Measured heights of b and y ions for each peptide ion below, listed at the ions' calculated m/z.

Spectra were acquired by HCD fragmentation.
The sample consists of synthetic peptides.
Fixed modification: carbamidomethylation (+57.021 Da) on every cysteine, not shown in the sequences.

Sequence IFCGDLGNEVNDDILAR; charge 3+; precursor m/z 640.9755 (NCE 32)
175.119 / 28.1 (y1)
246.156 / 20.0 (y2)
261.160 / 16.6 (b2)
294.179 / 1.0 (y5²⁺)
351.693 / 0.2 (y6²⁺)
359.240 / 25.1 (y3)
408.714 / 0.3 (y7²⁺)
421.190 / 6.2 (b3)
458.248 / 0.1 (y8²⁺)
472.324 / 31.6 (y4)
478.212 / 1.3 (b4)
587.351 / 30.4 (y5)
593.239 / 17.8 (b5)
608.302 / 0.3 (y11²⁺)
702.378 / 28.0 (y6)
706.323 / 7.8 (b6)
763.344 / 6.3 (b7)
816.421 / 100.0 (y7)
877.387 / 8.1 (b8)
915.489 / 21.5 (y8)
1006.430 / 13.6 (b9)
1044.532 / 5.3 (y9)
1105.498 / 1.0 (b10)
1158.575 / 0.9 (y10)
1215.596 / 2.8 (y11)
1219.541 / 0.3 (b11)
1334.568 / 0.1 (b12)
1449.595 / 0.4 (b13)

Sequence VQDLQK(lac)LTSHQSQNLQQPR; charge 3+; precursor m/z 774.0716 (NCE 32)
175.119 / 25.3 (y1)
228.134 / 91.1 (b2)
272.172 / 54.3 (y2)
343.161 / 68.7 (b3)
400.230 / 30.5 (y3)
456.245 / 9.9 (b4)
528.289 / 28.3 (y4)
549.786 / 1.1 (y9²⁺)
584.304 / 10.4 (b5)
618.316 / 18.0 (y10²⁺)
641.373 / 11.2 (y5)
661.832 / 20.7 (y11²⁺)
675.854 / 2.0 (b11²⁺)
712.355 / 25.5 (y12²⁺)
755.416 / 17.8 (y6)
768.898 / 10.3 (y13²⁺)
783.400 / 3.3 (b13²⁺)
784.420 / 0.9 (b6)
868.956 / 50.5 (y14²⁺)
883.474 / 6.7 (y7)
932.985 / 45.1 (y15²⁺)
970.506 / 45.4 (y8)
989.527 / 36.6 (y16²⁺)
998.552 / 1.1 (b8)
1047.040 / 100.0 (y17²⁺)
1098.565 / 28.2 (y9)
1111.070 / 2.2 (y18²⁺)
1235.624 / 4.4 (y10)
1322.656 / 27.6 (y11)
1423.704 / 7.8 (y12)
1536.788 / 12.8 (y13)

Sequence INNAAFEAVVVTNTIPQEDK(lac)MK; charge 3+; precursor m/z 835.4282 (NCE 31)
147.113 / 3.9 (y1)
228.134 / 16.1 (b2)
278.153 / 2.0 (y2)
297.152 / 0.9 (y4²⁺)
342.177 / 8.5 (b3)
413.214 / 7.4 (b4)
425.702 / 0.1 (y6²⁺)
474.229 / 21.3 (y7²⁺)
478.269 / 6.9 (y3)
484.251 / 7.6 (b5)
530.771 / 0.5 (y8²⁺)
593.296 / 7.6 (y4)
631.320 / 3.1 (b6)
722.339 / 5.1 (y5)
738.374 / 0.1 (y12²⁺)
760.362 / 3.1 (b7)
831.400 / 6.1 (b8)
850.398 / 5.5 (y6)
930.468 / 11.1 (b9)
947.450 / 100.0 (y7)
1029.536 / 7.6 (b10)
1060.534 / 10.1 (y8)
1128.605 / 3.0 (b11)
1161.582 / 4.0 (y9)
1229.652 / 0.8 (b12)
1275.625 / 3.4 (y10)
1343.695 / 0.1 (b13)
1376.673 / 4.7 (y11)
1444.743 / 0.4 (b14)
1475.741 / 1.2 (y12)
1557.827 / 0.1 (b15)
1673.878 / 0.1 (y14)

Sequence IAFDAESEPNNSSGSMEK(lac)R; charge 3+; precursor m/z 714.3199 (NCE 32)
175.119 / 37.9 (y1)
185.128 / 59.6 (b2)
252.642 / 4.2 (y3²⁺)
318.163 / 10.8 (y4²⁺)
332.197 / 7.9 (b3)
375.235 / 31.3 (y2)
390.189 / 5.8 (y6²⁺)
433.705 / 3.3 (y7²⁺)
447.224 / 14.7 (b4)
477.221 / 2.9 (y8²⁺)
504.278 / 34.6 (y3)
518.261 / 10.1 (b5)
591.264 / 2.6 (y10²⁺)
635.318 / 37.8 (y4)
639.791 / 47.5 (y11²⁺)
647.304 / 8.7 (b6)
704.312 / 3.6 (y12²⁺)
722.350 / 24.2 (y5)
734.336 / 0.4 (b7)
779.372 / 100.0 (y6)
812.349 / 4.0 (y14²⁺)
863.378 / 20.5 (b8)
866.404 / 92.1 (y7)
953.436 / 35.1 (y8)
1014.434 / 0.2 (y18²⁺)
1067.479 / 19.6 (y9)
1074.474 / 8.7 (b10)
1181.521 / 6.8 (y10)
1275.549 / 0.3 (b12)
1278.574 / 15.8 (y11)
1407.617 / 1.4 (y12)
1494.649 / 0.9 (y13)

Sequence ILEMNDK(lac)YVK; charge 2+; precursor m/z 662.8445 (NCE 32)
147.113 / 47.7 (y1)
227.175 / 83.8 (b2)
246.181 / 7.3 (y2)
356.218 / 26.9 (b3)
409.245 / 23.8 (y3)
419.719 / 2.4 (y6²⁺)
458.726 / 3.2 (b7²⁺)
485.239 / 6.4 (y7²⁺)
487.258 / 2.4 (b4)
549.760 / 1.4 (y8²⁺)
606.302 / 5.1 (y9²⁺)
609.361 / 21.7 (y4)
724.388 / 12.8 (y5)
838.430 / 34.6 (y6)
969.471 / 65.1 (y7)
1079.508 / 0.5 (b8)
1098.514 / 100.0 (y8)
1211.598 / 29.0 (y9)

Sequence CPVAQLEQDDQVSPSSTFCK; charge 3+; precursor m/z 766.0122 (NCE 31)
147.113 / 100.0 (y1)
307.143 / 12.7 (y2)
357.159 / 10.4 (b3)
413.692 / 19.7 (y7²⁺)
428.196 / 6.6 (b4)
454.212 / 2.7 (y3)
457.208 / 10.0 (y8²⁺)
555.260 / 4.2 (y4)
556.255 / 15.5 (b5)
642.292 / 0.8 (y5)
669.339 / 19.4 (b6)
729.324 / 19.9 (y6)
798.381 / 30.8 (b7)
826.376 / 24.7 (y7)
913.408 / 50.0 (y8)
926.440 / 5.7 (b8)
1012.477 / 10.3 (y9)
1041.467 / 5.3 (b9)
1156.494 / 2.5 (b10)
1284.552 / 2.8 (b11)

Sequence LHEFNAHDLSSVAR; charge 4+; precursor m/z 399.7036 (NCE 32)
175.119 / 75.2 (y1)
216.632 / 2.1 (y4²⁺)
246.156 / 100.0 (y2)
251.150 / 35.1 (b2)
321.156 / 1.3 (b5²⁺)
345.224 / 33.4 (y3)
356.674 / 2.5 (b6²⁺)
380.193 / 7.2 (b3)
425.204 / 15.9 (b7²⁺)
432.257 / 29.8 (y4)
478.251 / 4.5 (y9²⁺)
482.717 / 35.6 (b8²⁺)
519.289 / 0.5 (y5)
539.259 / 19.8 (b9²⁺)
582.775 / 6.3 (b10²⁺)
626.291 / 6.3 (b11²⁺)
641.304 / 0.4 (b5)
712.341 / 4.8 (b6)

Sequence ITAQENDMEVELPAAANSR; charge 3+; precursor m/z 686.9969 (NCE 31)
175.119 / 15.1 (y1)
215.139 / 5.2 (b2)
262.151 / 0.8 (y2)
286.176 / 0.8 (b3)
343.683 / 15.0 (y7²⁺)
400.225 / 0.7 (y8²⁺)
414.235 / 1.6 (b4)
447.231 / 3.8 (y4)
464.746 / 0.4 (y9²⁺)
518.268 / 5.8 (y5)
543.277 / 14.4 (b5)
589.305 / 8.2 (y6)
644.322 / 1.8 (y12²⁺)
657.320 / 5.2 (b6)
686.358 / 100.0 (y7)
772.347 / 3.5 (b7)
799.442 / 2.1 (y8)
903.388 / 3.8 (b8)
928.485 / 4.2 (y9)
1032.430 / 3.7 (b9)
1131.499 / 0.9 (b10)
1260.541 / 1.1 (b11)

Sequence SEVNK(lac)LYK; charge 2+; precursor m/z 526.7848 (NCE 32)
147.113 / 62.9 (y1)
217.082 / 100.0 (b2)
310.176 / 44.0 (y2)
316.150 / 9.9 (b3)
369.213 / 13.0 (y5²⁺)
372.200 / 7.7 (b6²⁺)
418.747 / 4.5 (y6²⁺)
423.260 / 12.7 (y3)
483.269 / 10.4 (y7²⁺)
623.376 / 15.3 (y4)
630.309 / 3.7 (b5)
737.419 / 65.2 (y5)
743.393 / 1.5 (b6)
836.488 / 92.6 (y6)
965.530 / 6.9 (y7)

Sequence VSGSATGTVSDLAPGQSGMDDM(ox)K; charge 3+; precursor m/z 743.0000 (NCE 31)
147.113 / 34.7 (y1)
187.108 / 15.3 (b2)
244.129 / 2.1 (b3)
294.148 / 42.5 (y2)
331.161 / 5.2 (b4)
400.152 / 1.0 (y7²⁺)
402.198 / 6.5 (b5)
409.175 / 13.2 (y3)
464.181 / 5.5 (y8²⁺)
503.246 / 2.2 (b6)
524.202 / 21.0 (y4)
541.218 / 100.0 (y10²⁺)
560.267 / 8.8 (b7)
576.737 / 10.2 (y11²⁺)
633.279 / 6.0 (y12²⁺)
655.243 / 11.8 (y5)
661.315 / 25.9 (b8)
712.264 / 42.4 (y6)
760.384 / 16.4 (b9)
799.296 / 37.5 (y7)
847.416 / 3.7 (b10)
962.443 / 79.2 (b11)
984.376 / 21.6 (y9)
1075.527 / 9.0 (b12)
1081.429 / 82.4 (y10)
1146.564 / 5.0 (b13)
1152.466 / 5.8 (y11)
1265.550 / 4.4 (y12)

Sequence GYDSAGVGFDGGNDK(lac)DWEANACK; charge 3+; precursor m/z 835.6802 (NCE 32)
147.113 / 100.0 (y1)
221.092 / 89.5 (b2)
307.143 / 10.0 (y2)
336.119 / 37.3 (b3)
378.181 / 2.4 (y3)
423.151 / 11.0 (b4)
494.188 / 24.9 (b5)
551.210 / 39.5 (b6)
563.261 / 6.0 (y5)
650.278 / 32.6 (b7)
654.780 / 1.6 (y10²⁺)
854.368 / 9.2 (b9)
907.369 / 10.6 (b17²⁺)
928.381 / 2.8 (y16²⁺)
969.395 / 4.3 (b10)
1007.409 / 4.4 (b19²⁺)
1041.945 / 3.0 (y19²⁺)
1083.438 / 4.6 (b12)
1179.964 / 4.0 (b22²⁺)
1312.508 / 4.0 (b14)
1479.617 / 20.7 (y12)
1536.638 / 1.4 (y13)

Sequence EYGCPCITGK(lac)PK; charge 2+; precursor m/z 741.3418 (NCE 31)
147.113 / 30.5 (y1)
244.166 / 100.0 (y2)
293.113 / 34.2 (b2)
444.282 / 13.8 (y3)
501.303 / 34.8 (y4)
602.351 / 67.2 (y5)
668.289 / 3.5 (b11²⁺)
715.435 / 36.3 (y6)
875.466 / 2.8 (y7)

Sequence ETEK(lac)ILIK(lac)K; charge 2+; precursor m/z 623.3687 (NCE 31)
147.113 / 53.9 (y1)
231.098 / 10.9 (b2)
343.744 / 1.1 (y5²⁺)
347.229 / 100.0 (y2)
443.802 / 7.3 (y6²⁺)
460.313 / 50.0 (y3)
508.324 / 2.6 (y7²⁺)
560.256 / 12.7 (b4)
573.397 / 81.5 (y4)
673.340 / 5.4 (b5)
686.481 / 73.2 (y5)
786.424 / 2.9 (b6)
886.597 / 18.5 (y6)
1015.640 / 17.9 (y7)
1116.688 / 1.2 (y8)

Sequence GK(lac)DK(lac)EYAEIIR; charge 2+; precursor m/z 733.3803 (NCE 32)
175.119 / 100.0 (y1)
258.145 / 64.6 (b2)
288.203 / 24.0 (y2)
373.172 / 32.6 (b3)
401.287 / 10.0 (y3)
433.201 / 4.4 (b6²⁺)
530.330 / 10.3 (y4)
533.240 / 1.3 (b8²⁺)
573.288 / 61.1 (b4)
601.367 / 44.0 (y5)
702.330 / 18.5 (b5)
764.430 / 50.7 (y6)
865.394 / 3.4 (b6)
893.473 / 33.4 (y7)
1093.589 / 36.1 (y8)
1208.616 / 72.8 (y9)